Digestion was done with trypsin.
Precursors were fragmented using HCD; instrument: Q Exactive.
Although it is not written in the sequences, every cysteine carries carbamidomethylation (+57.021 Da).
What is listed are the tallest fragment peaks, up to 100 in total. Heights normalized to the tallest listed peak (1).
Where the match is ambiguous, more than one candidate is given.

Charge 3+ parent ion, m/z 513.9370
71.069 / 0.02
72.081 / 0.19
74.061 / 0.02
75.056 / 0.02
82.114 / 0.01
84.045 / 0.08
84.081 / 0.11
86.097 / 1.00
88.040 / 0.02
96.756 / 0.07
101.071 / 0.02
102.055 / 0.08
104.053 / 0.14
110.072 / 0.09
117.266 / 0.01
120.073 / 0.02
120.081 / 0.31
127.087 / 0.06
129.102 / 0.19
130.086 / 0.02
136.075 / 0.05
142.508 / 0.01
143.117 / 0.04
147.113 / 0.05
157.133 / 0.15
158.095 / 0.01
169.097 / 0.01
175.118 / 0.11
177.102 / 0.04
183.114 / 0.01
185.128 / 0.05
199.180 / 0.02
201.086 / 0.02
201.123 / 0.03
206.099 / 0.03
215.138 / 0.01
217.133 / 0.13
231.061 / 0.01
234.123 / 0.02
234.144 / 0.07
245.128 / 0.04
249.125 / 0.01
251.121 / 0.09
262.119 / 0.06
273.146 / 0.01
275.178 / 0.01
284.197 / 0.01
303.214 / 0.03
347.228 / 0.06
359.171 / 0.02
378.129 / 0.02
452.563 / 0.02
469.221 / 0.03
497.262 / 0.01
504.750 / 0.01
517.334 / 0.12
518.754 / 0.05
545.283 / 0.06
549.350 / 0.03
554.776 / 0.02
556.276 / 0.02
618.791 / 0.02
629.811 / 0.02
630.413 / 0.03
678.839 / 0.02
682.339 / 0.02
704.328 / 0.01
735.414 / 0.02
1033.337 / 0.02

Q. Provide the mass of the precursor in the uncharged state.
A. With 1.00728 as the proton mass, (m/z − 1.00728) × 3 = 1538.789 Da.

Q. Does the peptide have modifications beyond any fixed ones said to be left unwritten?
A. None.

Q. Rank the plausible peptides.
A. IAPFNFDGEFVKR (0.99)

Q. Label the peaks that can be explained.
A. imm V (72.081) | imm E-H2O (84.045) | imm K-NH3 (84.081) | imm L/I (86.097) | imm D (88.040) | imm E (102.055) | imm F (120.081) | a2 (157.133) | y1-NH3 (158.095) | int AP (169.097) | y1 (175.118) | b2 (185.128) | int PF-CO (217.133) | int FN-CO (234.123) | int PF (245.128) | int FN (262.119) | y4²⁺ (275.178) | y2 (303.214) | int PFN (359.171) | y11³⁺ (452.563) | y4 (549.350) | y9²⁺ (556.276) | y10²⁺ (629.811) | y6 (735.414)